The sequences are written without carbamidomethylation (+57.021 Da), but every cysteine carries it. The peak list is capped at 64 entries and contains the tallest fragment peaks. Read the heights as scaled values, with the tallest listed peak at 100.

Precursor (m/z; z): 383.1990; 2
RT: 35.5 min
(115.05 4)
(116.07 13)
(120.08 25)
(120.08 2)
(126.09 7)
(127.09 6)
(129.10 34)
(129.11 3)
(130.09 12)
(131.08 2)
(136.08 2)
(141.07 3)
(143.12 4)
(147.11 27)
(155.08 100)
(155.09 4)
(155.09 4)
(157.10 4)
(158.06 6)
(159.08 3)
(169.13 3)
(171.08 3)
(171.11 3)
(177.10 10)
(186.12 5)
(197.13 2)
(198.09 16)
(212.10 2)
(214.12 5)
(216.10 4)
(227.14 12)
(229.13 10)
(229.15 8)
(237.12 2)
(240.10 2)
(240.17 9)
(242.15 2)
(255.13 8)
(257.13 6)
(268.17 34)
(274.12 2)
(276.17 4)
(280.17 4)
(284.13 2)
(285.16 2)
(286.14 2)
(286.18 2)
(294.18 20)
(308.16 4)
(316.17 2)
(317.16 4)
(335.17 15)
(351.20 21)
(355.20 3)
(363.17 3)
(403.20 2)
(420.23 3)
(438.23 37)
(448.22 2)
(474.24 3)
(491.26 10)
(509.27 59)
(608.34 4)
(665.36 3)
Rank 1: [+43.0058]-GGVASGFK
ID confidence: 99%
Chemical formula: C33H52N10O11
Theoretical neutral mass: 764.3817 Da
Precursor error: +2.3 ppm
Matched intensity: 49%
Cleavages seen: 7 of 7
From protein: Gelsolin (GSN, P06396)
Residues whose order the peaks leave open: none
Assignments: 147.11: y1 +K | 294.18: y2 +F | 351.20: y3 +G | 438.23: y4 +S | 509.27: y5 +A | 608.34: y6 +V | 665.36: y7 +G | 158.06: b2 +[+43.0058]-GG | 257.13: b3 +V | 129.10: y1-H2O | 130.09: y1-NH3 | 276.17: y2-H2O | 420.23: y4-H2O | 491.26: y5-H2O | 229.13: a3 | 198.09: int. ASG-H2O | 216.10: int. ASG | 363.17: int. ASGF | 120.08: immonium F

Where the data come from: The specimen is from Homo sapiens. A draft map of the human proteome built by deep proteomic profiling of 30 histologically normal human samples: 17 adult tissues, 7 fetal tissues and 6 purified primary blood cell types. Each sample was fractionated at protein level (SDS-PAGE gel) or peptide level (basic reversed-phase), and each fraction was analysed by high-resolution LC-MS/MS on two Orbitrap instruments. Experimental condition: clinical group: histologically normal; time: fetal; material: placenta; extract: basic reversed-phase peptide fractionation; method: basic reversed-phase fractionation, LTQ Orbitrap Elite; fraction: 24. Enzymatic digestion was performed using trypsin. How were the ions fragmented? By HCD.